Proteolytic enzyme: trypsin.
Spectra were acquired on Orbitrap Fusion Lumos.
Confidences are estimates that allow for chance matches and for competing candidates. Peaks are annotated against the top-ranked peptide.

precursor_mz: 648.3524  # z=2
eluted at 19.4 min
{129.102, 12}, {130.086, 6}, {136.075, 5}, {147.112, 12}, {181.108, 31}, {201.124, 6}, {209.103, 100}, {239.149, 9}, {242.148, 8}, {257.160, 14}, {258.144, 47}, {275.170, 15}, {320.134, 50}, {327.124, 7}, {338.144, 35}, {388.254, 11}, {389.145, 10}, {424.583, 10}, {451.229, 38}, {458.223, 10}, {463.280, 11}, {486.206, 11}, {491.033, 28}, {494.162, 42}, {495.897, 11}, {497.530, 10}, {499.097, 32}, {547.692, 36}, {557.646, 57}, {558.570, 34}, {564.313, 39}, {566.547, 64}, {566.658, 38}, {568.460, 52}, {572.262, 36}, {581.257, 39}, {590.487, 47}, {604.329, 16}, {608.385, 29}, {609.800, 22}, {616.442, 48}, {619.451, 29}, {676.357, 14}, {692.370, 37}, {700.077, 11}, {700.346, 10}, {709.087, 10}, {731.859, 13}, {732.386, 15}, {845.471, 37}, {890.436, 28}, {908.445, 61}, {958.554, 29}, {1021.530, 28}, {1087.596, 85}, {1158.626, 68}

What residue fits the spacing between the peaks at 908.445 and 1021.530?
The spacing of 113.085 matches leucine or isoleucine (L/I), whose residue mass is 113.084.

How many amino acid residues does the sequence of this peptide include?
The peptide has 11 residues.

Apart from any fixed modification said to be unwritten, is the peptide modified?
None to report.

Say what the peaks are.
147.112 -> y1 | 275.170 -> y2 | 388.254 -> y3 | 604.329 -> y5 | 732.386 -> y6 | 845.471 -> y7 | 958.554 -> y8 | 1087.596 -> y9 | 1158.626 -> y10 | 209.103 -> b2 | 338.144 -> b3 | 451.229 -> b4 | 564.313 -> b5 | 692.370 -> b6 | 908.445 -> b8 | 1021.530 -> b9 | 129.102 -> y1-H2O | 130.086 -> y1-NH3 | 257.160 -> y2-H2O | 258.144 -> y2-NH3 | 320.134 -> b3-H2O | 890.436 -> b8-H2O | 181.108 -> a2 | 242.148 -> internal-LQ | 458.223 -> internal-LQSE

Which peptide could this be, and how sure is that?
HAEILQSEIQK [99%]